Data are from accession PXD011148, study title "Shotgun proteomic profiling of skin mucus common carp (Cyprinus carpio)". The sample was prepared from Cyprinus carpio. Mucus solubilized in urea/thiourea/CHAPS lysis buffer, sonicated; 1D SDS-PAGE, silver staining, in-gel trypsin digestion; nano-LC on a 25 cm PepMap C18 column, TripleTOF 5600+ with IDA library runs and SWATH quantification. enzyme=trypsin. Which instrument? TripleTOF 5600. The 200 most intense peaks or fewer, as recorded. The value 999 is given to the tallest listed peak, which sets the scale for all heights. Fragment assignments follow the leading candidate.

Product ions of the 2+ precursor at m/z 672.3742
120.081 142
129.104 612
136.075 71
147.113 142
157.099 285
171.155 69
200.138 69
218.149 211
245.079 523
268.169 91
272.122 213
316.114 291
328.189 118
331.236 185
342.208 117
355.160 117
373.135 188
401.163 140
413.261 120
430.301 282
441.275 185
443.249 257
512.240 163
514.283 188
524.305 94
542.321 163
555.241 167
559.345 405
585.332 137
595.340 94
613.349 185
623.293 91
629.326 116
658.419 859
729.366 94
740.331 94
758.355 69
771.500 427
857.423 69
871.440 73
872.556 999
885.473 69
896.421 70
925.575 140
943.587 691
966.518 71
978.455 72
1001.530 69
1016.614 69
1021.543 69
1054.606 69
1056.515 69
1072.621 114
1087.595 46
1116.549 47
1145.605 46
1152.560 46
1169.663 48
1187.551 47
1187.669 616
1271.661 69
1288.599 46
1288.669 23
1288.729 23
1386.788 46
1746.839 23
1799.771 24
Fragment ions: 147.113 -> y1 +K, 218.149 -> y2 +A, 331.236 -> y3 +I, 430.301 -> y4 +V, 559.345 -> y5 +E, 658.419 -> y6 +V, 771.500 -> y7 +I, 872.556 -> y8 +T, 943.587 -> y9 +A, 1072.621 -> y10 +E, 1187.669 -> y11 +D, 157.099 -> b2 +GV, 272.122 -> b3 +D, 401.163 -> b4 +E, 542.321 -> y5-NH3, 925.575 -> y9-H2O, 1054.606 -> y10-H2O, 1169.663 -> y11-H2O, 585.332 -> y11-H2O++, 555.241 -> b6-H2O, 896.421 -> b9-H2O, 129.104 -> a2, 245.079 -> int DE, 316.114 -> int DEA, 328.189 -> int VEV, 441.275 -> int IVEV, 443.249 -> int TIVE
Likeliest peptide: GVDEATIVEVIAK
Confidence: 75%
Could also be: GVDEATIVEVLAK - 25%
These differ only by I and L, which have the same mass.
Precursor neutral mass: 1342.734 Da